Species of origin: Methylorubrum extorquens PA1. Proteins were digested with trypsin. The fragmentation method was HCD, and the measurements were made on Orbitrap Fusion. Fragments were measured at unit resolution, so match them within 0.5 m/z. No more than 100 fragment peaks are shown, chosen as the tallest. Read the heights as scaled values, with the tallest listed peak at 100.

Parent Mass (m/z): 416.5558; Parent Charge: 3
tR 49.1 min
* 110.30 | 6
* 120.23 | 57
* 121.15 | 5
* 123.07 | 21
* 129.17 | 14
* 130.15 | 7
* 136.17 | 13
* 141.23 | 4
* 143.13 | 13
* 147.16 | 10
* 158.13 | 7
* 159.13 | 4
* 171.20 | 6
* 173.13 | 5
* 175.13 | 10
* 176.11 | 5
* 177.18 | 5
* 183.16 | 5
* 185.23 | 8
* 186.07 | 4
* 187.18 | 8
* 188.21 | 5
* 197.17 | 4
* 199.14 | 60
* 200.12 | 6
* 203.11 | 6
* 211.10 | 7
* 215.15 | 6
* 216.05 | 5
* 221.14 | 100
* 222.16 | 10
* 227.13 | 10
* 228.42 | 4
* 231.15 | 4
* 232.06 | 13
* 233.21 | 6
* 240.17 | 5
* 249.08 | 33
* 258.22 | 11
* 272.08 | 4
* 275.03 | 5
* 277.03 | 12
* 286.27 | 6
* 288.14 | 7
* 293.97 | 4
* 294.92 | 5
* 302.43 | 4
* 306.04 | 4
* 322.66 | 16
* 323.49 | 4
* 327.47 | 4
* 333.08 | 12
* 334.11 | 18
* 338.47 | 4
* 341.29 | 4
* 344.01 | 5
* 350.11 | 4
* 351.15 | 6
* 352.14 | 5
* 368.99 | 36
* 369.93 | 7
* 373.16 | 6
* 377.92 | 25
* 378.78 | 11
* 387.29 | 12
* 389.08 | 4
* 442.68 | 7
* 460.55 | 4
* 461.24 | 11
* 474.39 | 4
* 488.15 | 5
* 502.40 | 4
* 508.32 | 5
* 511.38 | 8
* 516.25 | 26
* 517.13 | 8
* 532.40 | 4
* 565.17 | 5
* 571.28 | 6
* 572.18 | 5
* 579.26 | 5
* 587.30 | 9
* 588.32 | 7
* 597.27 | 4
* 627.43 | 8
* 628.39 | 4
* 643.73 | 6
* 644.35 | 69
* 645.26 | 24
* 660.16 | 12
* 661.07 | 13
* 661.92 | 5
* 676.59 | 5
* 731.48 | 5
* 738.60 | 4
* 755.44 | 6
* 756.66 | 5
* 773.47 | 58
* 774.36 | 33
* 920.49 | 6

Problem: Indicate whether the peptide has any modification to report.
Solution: No, none to report.

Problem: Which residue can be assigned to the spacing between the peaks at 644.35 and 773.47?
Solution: The gap equals 129.12 and corresponds to glutamate (E), which has a residue mass of 129.04.

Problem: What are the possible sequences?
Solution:
1. IITFEGAFHGR | very strong, 99%

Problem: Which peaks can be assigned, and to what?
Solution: 120.23 = imm. F; 175.13 = y1; 199.14 = a2; 227.13 = b2; 232.06 = y2; 322.66 = y6 2+; 368.99 = y3; 369.93 = y3 iso1; 387.29 = y7 2+; 516.25 = y4; 517.13 = y4 iso1; 587.30 = y5; 644.35 = y6; 645.26 = y6 iso1; 773.47 = y7; 774.36 = y7 iso1; 920.49 = y8

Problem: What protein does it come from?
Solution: Acetylornithine aminotransferase (argD, A0A2N9AL58), residues 122 to 132.

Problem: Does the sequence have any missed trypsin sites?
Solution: The peptide contains none.